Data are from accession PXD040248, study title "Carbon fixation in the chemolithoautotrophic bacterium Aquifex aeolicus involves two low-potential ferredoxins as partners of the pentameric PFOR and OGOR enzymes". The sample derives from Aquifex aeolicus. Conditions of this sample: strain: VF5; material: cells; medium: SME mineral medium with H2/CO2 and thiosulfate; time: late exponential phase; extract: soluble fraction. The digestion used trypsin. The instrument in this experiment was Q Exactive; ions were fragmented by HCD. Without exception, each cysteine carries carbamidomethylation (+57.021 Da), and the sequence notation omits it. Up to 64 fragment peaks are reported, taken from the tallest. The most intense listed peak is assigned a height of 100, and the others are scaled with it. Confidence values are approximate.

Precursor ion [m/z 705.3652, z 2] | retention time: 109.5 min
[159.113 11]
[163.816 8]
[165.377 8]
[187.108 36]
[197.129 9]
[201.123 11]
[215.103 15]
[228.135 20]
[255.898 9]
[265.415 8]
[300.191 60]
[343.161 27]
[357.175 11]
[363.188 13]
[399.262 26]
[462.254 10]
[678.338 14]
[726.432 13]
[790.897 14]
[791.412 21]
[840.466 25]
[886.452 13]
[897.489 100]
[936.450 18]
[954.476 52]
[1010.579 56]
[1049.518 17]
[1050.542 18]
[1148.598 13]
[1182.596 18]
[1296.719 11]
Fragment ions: y3 = 363.188 | y4 = 462.254 | y6 = 678.338 | y7 = 791.412 | y8 = 954.476 | y10 = 1182.596 | b3 = 228.135 | b4 = 343.161 | y9-NH3 = 1050.542
Candidate sequences: {"GAVDIYLDTVSEK": "90%"}
PTMs: none; Chemical formula: C62H100N14O23; Calculated monoisotopic mass: 1408.7086 Da; Intensity explained: 28%; Backbone bonds with an ion: 7 of 12
Probable second peptide in the scan: SVLVIGGGPAGLAAAR (2+), giving b2 = 187.108 | b3 = 300.191 | b4 = 399.262 | y10 = 840.466 | y11 = 897.489 | y12 = 1010.579